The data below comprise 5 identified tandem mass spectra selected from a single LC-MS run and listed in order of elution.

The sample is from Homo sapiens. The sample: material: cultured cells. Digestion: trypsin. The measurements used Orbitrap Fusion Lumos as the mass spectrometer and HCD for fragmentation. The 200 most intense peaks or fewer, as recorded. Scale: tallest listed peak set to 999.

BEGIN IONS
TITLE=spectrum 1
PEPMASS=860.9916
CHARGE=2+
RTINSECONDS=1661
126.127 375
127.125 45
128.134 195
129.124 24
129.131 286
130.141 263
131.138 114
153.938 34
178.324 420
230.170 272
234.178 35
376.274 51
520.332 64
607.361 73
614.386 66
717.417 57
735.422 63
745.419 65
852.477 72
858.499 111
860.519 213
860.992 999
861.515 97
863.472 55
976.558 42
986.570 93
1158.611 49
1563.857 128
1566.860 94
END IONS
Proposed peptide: K(+229.16)AANMLQQSGSK(+229.16)
ID confidence: probable
Other contenders: (+229.16)-KAANMLQQSGSK(+229.16) (unlikely)
Positional isomers that this scan does not fully resolve.
PTMs: a TMT 6/10/11-plex tag on K1 and a TMT 6/10/11-plex tag on K12
Formula: C67[13C]8H131N19[15N]2O22S
Share of listed intensity explained: 75%
Cleavages seen: 7 of 11
Marked peaks (best match): 126.127 tag reporter, 127.125 tag reporter, 128.134 tag reporter, 129.131 tag reporter, 130.141 tag reporter, 131.138 tag reporter, 230.170 intact tag, 376.274 y1, 520.332 y3, 607.361 y4, 614.386 b4, 717.417 y5-H2O, 735.422 y5, 745.419 b5, 852.477 p-NH3^2, 858.499 b6, 860.992 p^2, 863.472 y6, 976.558 y7, 986.570 b7

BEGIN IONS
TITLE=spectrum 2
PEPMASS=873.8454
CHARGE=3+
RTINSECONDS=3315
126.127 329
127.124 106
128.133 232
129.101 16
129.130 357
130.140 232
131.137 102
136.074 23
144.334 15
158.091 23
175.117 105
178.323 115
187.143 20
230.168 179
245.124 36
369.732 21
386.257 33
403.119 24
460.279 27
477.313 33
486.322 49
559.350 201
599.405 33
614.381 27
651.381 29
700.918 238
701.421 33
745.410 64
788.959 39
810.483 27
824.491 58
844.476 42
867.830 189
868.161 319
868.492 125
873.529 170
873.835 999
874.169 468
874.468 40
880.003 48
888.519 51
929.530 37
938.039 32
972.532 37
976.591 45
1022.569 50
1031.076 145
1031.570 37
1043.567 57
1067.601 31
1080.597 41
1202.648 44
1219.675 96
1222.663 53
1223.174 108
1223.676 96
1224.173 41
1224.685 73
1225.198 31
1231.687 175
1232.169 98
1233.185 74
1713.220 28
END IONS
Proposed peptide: QK(+229.16)LYTLQDK(+229.16)AQVADVVVSR
ID confidence: confident
PTMs: a TMT 6/10/11-plex tag on K2 and a TMT 6/10/11-plex tag on K9
Formula: C111[13C]8H201N29[15N]2O34
Share of listed intensity explained: 84%
Cleavages seen: 12 of 18
Marked peaks: 126.127 tag reporter, 127.124 tag reporter, 128.133 tag reporter, 129.130 tag reporter, 130.140 tag reporter, 131.137 tag reporter, 136.074 imm(Y), 158.091 y1-NH3, 175.117 y1, 230.168 intact tag, 245.124 y2-NH3, 460.279 y4, 486.322 b2, 559.350 y5, 599.405 b3, 700.918 y11^2, 701.421 y11^2 isotope, 745.410 y7, 788.959 b9^2, 824.491 b10^2, 844.476 y8, 867.830 p-H2O^3, 868.161 p-H2O^3 isotope, 868.492 p-H2O^3 2nd isotope, 873.835 p^3, 874.169 p^3 isotope, 880.003 b11-NH3^2, 888.519 b11^2, 929.530 y15^2, 938.039 b12^2, 972.532 y9, 976.591 b6, 1022.569 b14-NH3^2, 1031.076 b14^2, 1031.570 b14^2 isotope, 1043.567 y10, 1067.601 y17^2, 1080.597 b15^2, 1202.648 b8-NH3, 1219.675 b8, 1223.174 b18^2, 1223.676 b18^2 isotope, 1224.173 b18^2 2nd isotope

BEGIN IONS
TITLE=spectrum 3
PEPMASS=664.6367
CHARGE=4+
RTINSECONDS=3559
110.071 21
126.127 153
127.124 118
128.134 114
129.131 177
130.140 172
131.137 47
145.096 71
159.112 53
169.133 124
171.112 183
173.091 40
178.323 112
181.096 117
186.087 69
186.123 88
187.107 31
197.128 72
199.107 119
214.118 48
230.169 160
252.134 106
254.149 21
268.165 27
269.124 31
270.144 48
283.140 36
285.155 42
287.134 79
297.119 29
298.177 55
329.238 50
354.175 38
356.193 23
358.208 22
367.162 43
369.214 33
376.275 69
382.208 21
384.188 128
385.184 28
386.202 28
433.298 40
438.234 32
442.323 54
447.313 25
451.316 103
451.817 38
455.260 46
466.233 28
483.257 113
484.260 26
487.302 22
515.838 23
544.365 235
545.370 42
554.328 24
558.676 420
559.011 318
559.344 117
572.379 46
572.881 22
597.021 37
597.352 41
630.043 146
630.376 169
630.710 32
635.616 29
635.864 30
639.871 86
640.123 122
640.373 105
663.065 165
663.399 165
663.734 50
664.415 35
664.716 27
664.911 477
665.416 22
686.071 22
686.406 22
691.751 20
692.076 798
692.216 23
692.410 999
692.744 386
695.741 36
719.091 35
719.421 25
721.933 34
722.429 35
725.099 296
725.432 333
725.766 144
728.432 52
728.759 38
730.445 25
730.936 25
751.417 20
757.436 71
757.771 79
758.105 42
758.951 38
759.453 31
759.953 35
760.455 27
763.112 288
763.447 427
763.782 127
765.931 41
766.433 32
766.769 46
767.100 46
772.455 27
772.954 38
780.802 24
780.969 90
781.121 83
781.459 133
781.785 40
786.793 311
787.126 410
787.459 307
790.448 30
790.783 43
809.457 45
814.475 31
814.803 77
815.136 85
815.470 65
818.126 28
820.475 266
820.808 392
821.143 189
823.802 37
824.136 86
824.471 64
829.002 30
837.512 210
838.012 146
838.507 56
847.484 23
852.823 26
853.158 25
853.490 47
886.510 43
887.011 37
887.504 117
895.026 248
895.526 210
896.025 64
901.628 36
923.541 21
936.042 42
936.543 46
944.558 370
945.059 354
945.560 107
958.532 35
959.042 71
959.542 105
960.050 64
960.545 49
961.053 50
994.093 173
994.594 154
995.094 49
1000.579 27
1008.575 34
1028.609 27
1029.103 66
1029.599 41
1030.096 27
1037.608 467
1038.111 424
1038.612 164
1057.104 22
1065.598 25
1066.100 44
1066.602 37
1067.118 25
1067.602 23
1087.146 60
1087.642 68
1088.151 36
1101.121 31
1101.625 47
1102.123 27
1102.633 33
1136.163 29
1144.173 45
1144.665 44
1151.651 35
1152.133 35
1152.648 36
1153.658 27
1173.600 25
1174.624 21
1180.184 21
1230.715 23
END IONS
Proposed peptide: VPTANVSVVDLTC(+57.02)RLEK(+229.16)PAK(+229.16)
ID confidence: confident
PTMs: carbamidomethylation on C13, a TMT 6/10/11-plex tag on K17 and a TMT 6/10/11-plex tag on K20
Formula: C111[13C]8H205N29[15N]2O34S
Share of listed intensity explained: 77%
Cleavages seen: 18 of 19
Marked peaks: 126.127 tag reporter, 127.124 tag reporter, 128.134 tag reporter, 129.131 tag reporter, 130.140 tag reporter, 131.137 tag reporter, 145.096 int. TA-CO, 159.112 int. VS-CO, 169.133 a2, 171.112 int. PT-CO, 173.091 int. TA, 181.096 int. PT-H2O, 186.087 int. AN, 186.123 int. NV-CO, 187.107 int. VS, 197.128 b2, 199.107 int. PT, 214.118 int. NV, 230.169 intact tag, 252.134 int. PTA-H2O, 269.124 int. TAN-H2O, 270.144 int. PTA, 285.155 int. ANV, 287.134 int. TAN, 298.177 b3, 369.214 b4, 376.275 y1, 384.188 int. PTAN, 386.202 int. TANV, 447.313 y2, 451.316 y4^2, 451.817 y4^2 isotope, 455.260 a5, 466.233 b5-NH3, 483.257 b5, 484.260 b5 isotope, 487.302 y8^3, 515.838 y5^2, 544.365 y3, 545.370 y3 isotope, 558.676 y10^3, 559.011 y10^3 isotope, 559.344 y10^3 2nd isotope, 572.379 y6^2, 572.881 y6^2 isotope, 597.021 y11^3, 597.352 y11^3 isotope, 630.043 y12^3, 630.376 y12^3 isotope, 630.710 y12^3 2nd isotope, 639.871 y19^4, 640.123 y19^4 isotope, 640.373 y19^4 2nd isotope, 692.076 y14^3, 692.410 y14^3 isotope, 692.744 y14^3 2nd isotope, 721.933 y8-NH3^2, 722.429 y8-NH3^2 isotope, 725.099 y15^3, 725.432 y15^3 isotope, 725.766 y15^3 2nd isotope, 730.445 y8^2, 763.112 y16^3, 763.447 y16^3 isotope, 763.782 y16^3 2nd isotope, 772.455 y9-NH3^2, 772.954 y9-NH3^2 isotope, 780.969 y9^2, 786.793 y17^3, 787.126 y17^3 isotope, 787.459 y17^3 2nd isotope, 820.475 y18^3, 820.808 y18^3 isotope, 821.143 y18^3 2nd isotope, 829.002 y10-NH3^2, 837.512 y10^2, 838.012 y10^2 isotope, 838.507 y10^2 2nd isotope, 852.823 y19^3, 853.158 y19^3 isotope, 853.490 y19^3 2nd isotope, 886.510 y11-NH3^2, 887.011 y11-NH3^2 isotope, 895.026 y11^2, 895.526 y11^2 isotope, 896.025 y11^2 2nd isotope, 901.628 y4, 936.042 y12-NH3^2, 936.543 y12-NH3^2 isotope, 944.558 y12^2, 945.059 y12^2 isotope, 945.560 y12^2 2nd isotope, 994.093 y13^2, 994.594 y13^2 isotope, 995.094 y13^2 2nd isotope, 1028.609 y14-H2O^2, 1029.103 y14-NH3^2, 1029.599 y14-NH3^2 isotope, 1030.096 y14-NH3^2 2nd isotope, 1037.608 y14^2, 1038.111 y14^2 isotope, 1038.612 y14^2 2nd isotope, 1087.146 y15^2, 1087.642 y15^2 isotope, 1088.151 y15^2 2nd isotope, 1144.173 y16^2, 1144.665 y16^2 isotope

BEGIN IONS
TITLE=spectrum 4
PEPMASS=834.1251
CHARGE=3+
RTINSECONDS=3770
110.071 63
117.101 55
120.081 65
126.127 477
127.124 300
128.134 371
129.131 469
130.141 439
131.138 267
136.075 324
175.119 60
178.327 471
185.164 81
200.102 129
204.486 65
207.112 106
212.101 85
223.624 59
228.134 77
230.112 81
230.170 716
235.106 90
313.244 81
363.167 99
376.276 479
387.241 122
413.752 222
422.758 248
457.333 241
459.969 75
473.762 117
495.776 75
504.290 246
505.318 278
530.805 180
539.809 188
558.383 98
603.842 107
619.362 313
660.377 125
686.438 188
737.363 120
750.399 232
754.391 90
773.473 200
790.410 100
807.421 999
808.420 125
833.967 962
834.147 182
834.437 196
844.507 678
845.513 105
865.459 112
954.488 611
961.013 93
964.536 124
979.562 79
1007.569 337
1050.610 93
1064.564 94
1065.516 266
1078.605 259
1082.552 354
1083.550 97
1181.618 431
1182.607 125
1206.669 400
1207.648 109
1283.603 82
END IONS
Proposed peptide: K(+229.16)VTQSAYAQIVQFGMNEK(+229.16)
ID confidence: confident
PTMs: a TMT 6/10/11-plex tag on K1 and a TMT 6/10/11-plex tag on K18
Formula: C106[13C]8H184N26[15N]2O32S
Share of listed intensity explained: 78%
Cleavages seen: 16 of 17
Marked peaks: 120.081 imm(F), 126.127 tag reporter, 127.124 tag reporter, 128.134 tag reporter, 129.131 tag reporter, 130.141 tag reporter, 131.138 tag reporter, 136.075 imm(Y), 200.102 int. AQ, 207.112 int. AY-CO, 212.101 int. TQ-H2O, 228.134 int. VQ, 230.112 int. TQ, 230.170 intact tag, 235.106 int. AY, 363.167 int. YAQ, 376.276 y1, 387.241 b5^2, 413.752 b6-H2O^2, 422.758 b6^2, 457.333 b2, 495.776 b7-NH3^2, 504.290 b7^2, 505.318 y2, 530.805 b8-H2O^2, 539.809 b8^2, 558.383 b3, 603.842 b9^2, 619.362 y3, 660.377 b10^2, 686.438 b4, 750.399 y4, 773.473 b5, 807.421 y5, 808.420 y5 isotope, 844.507 b6, 845.513 b6 isotope, 954.488 y6, 1007.569 b7, 1050.610 a8, 1065.516 y7-NH3, 1078.605 b8, 1082.552 y7, 1083.550 y7 isotope, 1181.618 y8, 1206.669 b9

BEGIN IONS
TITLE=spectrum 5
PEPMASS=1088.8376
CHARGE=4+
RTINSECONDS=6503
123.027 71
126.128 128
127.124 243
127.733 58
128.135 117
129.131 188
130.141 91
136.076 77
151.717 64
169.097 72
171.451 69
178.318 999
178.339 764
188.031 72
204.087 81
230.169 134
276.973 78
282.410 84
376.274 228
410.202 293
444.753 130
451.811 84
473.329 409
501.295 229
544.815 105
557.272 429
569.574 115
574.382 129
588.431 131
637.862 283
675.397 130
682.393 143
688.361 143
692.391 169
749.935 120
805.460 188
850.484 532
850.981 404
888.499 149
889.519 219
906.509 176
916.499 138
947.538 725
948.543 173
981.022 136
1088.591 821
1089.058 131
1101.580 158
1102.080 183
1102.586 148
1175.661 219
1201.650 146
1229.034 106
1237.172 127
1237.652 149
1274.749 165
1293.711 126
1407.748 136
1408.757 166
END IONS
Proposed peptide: (+229.16)-AVEYLTLSSVASTDVLATVLEEMPPFPERESSILAK(+229.16) at M+1
ID confidence: probable
PTMs: a TMT 6/10/11-plex tag on the N-terminus and a TMT 6/10/11-plex tag on K36
Formula: C190[13C]8H322N42[15N]2O62S
Share of listed intensity explained: 39%
Cleavages seen: 9 of 35
Marked peaks: 126.128 tag reporter, 127.124 tag reporter, 128.135 tag reporter, 129.131 tag reporter, 130.141 tag reporter, 136.076 imm(Y), 230.169 intact tag, 376.274 y1, 692.391 b4, 805.460 b5, 850.484 y13^2, 850.981 y13^2 isotope, 888.499 b6-H2O, 906.509 b6, 1088.591 p^4, 1101.580 y17^2, 1102.080 y17^2 isotope, 1102.586 y17^2 2nd isotope, 1175.661 b9-H2O, 1201.650 y19^2, 1237.172 y20^2, 1293.711 y21^2